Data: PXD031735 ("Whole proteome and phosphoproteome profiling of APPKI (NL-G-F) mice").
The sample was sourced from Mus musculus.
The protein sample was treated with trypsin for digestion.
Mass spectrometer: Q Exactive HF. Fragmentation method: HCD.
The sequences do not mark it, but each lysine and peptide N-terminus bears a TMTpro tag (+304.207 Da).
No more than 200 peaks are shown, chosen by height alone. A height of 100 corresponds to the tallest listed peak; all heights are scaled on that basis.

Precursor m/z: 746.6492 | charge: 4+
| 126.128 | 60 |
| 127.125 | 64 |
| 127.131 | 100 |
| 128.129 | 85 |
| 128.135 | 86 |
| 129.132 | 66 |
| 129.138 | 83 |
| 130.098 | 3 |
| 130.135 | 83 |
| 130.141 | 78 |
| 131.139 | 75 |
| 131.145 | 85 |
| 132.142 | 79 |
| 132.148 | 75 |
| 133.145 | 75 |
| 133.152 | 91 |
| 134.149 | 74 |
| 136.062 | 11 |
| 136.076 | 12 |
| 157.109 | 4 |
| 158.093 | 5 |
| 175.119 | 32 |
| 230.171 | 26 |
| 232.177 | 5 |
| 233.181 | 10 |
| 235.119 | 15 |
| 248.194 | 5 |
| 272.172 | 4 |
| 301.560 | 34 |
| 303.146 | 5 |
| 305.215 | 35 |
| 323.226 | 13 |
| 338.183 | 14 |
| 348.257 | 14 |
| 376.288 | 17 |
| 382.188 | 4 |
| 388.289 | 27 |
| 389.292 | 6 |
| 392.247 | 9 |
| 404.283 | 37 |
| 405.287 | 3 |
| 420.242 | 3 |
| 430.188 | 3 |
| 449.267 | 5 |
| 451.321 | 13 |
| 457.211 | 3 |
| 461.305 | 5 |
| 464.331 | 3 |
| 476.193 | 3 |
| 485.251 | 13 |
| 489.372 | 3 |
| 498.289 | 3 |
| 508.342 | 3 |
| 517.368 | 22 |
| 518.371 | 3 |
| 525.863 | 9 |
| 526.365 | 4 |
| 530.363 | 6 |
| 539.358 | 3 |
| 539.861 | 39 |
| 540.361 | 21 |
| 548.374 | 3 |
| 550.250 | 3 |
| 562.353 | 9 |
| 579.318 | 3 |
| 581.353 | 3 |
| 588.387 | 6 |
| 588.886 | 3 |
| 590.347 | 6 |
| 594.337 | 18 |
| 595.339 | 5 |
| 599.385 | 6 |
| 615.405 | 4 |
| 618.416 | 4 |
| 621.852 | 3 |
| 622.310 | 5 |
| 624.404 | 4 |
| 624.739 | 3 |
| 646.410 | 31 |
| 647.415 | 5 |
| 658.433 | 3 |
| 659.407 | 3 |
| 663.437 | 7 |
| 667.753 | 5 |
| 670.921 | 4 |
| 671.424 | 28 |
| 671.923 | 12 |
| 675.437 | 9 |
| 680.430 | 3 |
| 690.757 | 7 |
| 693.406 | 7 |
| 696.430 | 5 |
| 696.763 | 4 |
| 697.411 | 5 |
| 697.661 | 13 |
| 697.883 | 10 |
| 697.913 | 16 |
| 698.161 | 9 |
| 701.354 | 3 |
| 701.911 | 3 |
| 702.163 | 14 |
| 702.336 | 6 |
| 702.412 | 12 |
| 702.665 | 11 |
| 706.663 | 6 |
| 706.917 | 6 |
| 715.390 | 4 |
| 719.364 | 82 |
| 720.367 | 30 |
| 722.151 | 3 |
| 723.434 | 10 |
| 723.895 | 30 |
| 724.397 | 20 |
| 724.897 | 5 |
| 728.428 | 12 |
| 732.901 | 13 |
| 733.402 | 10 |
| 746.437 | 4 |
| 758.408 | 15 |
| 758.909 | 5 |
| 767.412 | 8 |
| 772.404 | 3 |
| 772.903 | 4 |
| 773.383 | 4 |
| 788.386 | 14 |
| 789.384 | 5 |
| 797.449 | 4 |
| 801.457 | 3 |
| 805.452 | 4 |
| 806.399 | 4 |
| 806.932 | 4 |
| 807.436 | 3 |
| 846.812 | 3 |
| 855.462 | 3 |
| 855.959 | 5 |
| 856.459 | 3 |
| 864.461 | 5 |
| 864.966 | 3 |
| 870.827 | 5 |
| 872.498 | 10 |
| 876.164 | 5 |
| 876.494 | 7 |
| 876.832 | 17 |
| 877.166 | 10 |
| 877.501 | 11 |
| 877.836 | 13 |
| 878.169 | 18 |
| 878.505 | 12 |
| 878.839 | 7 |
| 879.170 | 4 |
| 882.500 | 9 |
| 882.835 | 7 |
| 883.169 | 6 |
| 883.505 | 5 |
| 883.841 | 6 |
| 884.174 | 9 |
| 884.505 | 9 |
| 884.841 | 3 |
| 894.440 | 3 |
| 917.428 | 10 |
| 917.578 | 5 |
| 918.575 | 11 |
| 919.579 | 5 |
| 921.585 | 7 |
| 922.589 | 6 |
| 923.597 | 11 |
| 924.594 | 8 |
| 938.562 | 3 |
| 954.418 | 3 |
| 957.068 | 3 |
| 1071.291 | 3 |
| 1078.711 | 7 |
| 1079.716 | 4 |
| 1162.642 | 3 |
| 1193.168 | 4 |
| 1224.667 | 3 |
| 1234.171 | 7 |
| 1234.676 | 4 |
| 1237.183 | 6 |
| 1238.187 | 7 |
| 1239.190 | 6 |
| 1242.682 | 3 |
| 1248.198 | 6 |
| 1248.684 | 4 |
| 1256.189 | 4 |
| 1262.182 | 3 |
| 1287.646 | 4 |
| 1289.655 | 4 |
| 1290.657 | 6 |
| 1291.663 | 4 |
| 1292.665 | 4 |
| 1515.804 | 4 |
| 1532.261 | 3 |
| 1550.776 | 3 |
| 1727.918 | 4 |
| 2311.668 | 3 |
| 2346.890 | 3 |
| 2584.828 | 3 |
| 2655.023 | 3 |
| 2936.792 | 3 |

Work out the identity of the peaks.
tag reporter = 126.128, tag reporter = 127.125, tag reporter = 127.131, tag reporter = 128.129, tag reporter = 128.135, tag reporter = 129.132, tag reporter = 129.138, tag reporter = 130.135, tag reporter = 130.141, tag reporter = 131.139, tag reporter = 131.145, tag reporter = 132.142, tag reporter = 132.148, tag reporter = 133.145, tag reporter = 133.152, tag reporter = 134.149, imm. Y = 136.076, y1-18 = 157.109, y1-17 = 158.093, y1 = 175.119, y4-17(2+) = 303.146, whole tag = 305.215, y2 = 338.183, a1 = 376.288, int PHF = 382.188, b1 = 404.283, b1 iso1 = 405.287, y3 = 485.251, a2 = 489.372, b2 = 517.368, b2 iso1 = 518.371, b4(2+) = 539.861, b4(2+) iso1 = 540.361, b5(2+) = 588.387, b5(2+) iso1 = 588.886, a3 = 618.416, y4 = 622.310, b3 = 646.410, b3 iso1 = 647.415, int EKP = 659.407, b7-98(2+) = 671.424, b7-98(2+) iso1 = 671.923, int LEK = 675.437, y5-17 = 702.336, y5 = 719.364, y5 iso1 = 720.367, precursor-98(4+) = 722.151, y9-98(2+) = 723.895, y9-98(2+) iso1 = 724.397, y9-98(2+) iso2 = 724.897, y6-98 = 788.386, y6-98 iso1 = 789.384, y7-98 = 917.428, b4 = 1078.711, b4 iso1 = 1079.716, y15(2+) = 1290.657

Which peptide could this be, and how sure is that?
VLEKPPS[Phospho]PKES[Phospho]PHFYR, probability 99%

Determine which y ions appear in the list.
y1, y2, y3, y4, y5 and y15.

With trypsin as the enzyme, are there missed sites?
1, after K9.

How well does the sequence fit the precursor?
Calculation gives m/z 746.6471, hence an error of +2.9 ppm.